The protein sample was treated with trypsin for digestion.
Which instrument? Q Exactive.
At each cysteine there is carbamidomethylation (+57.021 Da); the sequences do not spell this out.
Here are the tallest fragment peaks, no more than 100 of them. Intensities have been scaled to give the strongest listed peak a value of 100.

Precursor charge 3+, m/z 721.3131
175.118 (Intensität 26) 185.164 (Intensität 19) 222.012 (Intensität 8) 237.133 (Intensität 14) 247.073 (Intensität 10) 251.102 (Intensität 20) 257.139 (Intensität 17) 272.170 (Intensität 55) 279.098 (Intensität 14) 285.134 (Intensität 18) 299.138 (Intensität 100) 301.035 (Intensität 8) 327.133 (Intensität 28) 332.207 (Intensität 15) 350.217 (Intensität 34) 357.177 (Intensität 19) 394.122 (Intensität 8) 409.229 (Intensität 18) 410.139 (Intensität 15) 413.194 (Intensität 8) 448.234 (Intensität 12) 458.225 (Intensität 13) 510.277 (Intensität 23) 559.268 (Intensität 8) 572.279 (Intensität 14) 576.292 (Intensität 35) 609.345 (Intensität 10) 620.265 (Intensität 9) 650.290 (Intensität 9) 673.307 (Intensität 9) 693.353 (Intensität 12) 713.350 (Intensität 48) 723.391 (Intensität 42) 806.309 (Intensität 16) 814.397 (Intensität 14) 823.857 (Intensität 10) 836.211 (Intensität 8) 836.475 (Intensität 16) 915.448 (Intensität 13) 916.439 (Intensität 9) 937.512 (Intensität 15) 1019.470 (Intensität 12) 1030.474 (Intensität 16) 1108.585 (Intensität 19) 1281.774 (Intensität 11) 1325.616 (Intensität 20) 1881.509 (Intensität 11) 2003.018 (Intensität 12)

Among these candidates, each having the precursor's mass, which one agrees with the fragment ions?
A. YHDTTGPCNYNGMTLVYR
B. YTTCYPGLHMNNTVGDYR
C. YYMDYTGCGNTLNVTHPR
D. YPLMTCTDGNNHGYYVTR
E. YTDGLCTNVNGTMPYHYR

Answer: C
Matched b and y ions per candidate: 1 for A, 1 for B, 11 for C, 1 for D and 1 for E.

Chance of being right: 99%
Fragment assignments: 299.138 -> a2, 272.170 -> y2, 723.391 -> y6, 327.133 -> b2, 175.118 -> y1, 510.277 -> y4, 251.102 -> internal DY-CO, 1325.616 -> y12, 1108.585 -> y10, 409.229 -> y3, 836.475 -> y7, 937.512 -> y8, 410.139 -> internal YMD, 279.098 -> internal DY, 247.073 -> internal MD, 609.345 -> y5